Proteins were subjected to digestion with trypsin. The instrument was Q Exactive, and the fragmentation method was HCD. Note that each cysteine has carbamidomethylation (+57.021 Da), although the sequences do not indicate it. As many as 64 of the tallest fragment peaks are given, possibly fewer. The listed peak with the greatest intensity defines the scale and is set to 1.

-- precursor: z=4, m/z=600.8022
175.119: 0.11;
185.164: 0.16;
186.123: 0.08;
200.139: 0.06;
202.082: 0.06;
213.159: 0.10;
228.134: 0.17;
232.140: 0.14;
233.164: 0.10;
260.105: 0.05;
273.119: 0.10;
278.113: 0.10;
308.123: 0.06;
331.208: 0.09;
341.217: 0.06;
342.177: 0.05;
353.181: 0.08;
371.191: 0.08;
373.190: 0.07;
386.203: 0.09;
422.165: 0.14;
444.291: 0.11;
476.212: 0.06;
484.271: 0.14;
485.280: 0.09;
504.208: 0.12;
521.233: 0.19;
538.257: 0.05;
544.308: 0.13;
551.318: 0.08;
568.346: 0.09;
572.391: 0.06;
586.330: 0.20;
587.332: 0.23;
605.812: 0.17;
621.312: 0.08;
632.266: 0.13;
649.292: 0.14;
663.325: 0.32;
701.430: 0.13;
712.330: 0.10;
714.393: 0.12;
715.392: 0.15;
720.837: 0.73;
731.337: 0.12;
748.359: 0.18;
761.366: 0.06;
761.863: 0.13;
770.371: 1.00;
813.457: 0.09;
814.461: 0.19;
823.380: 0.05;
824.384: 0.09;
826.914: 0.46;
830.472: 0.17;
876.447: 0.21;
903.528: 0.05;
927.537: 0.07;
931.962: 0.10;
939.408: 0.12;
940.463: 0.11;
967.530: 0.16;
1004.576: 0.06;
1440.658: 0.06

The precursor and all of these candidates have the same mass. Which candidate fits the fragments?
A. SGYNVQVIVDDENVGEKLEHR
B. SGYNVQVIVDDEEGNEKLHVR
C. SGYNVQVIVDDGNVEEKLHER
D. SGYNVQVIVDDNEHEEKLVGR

SGYNVQVIVDDNEHEEKLVGR, choice D. Series b and y, matched ions: 17 for A, 14 for B, 15 for C and 21 for D.

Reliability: near certain
Ion assignments: 175.12 y1 | 185.16 int. VI-CO | 200.14 int. VQ-CO | 213.16 int. VI | 228.13 int. VQ | 232.14 y2 | 278.11 int. YN | 308.12 b3 | 331.21 y3 | 341.22 int. QVI | 342.18 int. NVQ | 422.17 b4 | 444.29 y4 | 484.27 y8++ | 504.21 b5-NH3 | 521.23 b5 | 572.39 y5 | 605.81 y10++ | 632.27 b6-NH3 | 649.29 b6 | 663.33 y11++ | 701.43 y6 | 712.33 y12-NH3++ | 720.84 y12++ | 731.34 b7-NH3 | 748.36 b7 | 761.37 y13-H2O++ | 761.86 y13-NH3++ | 770.37 y13++ | 826.91 y14++ | 830.47 y7 | 876.45 y15++ | 931.96 y16-NH3++ | 967.53 y8 | 1440.66 y12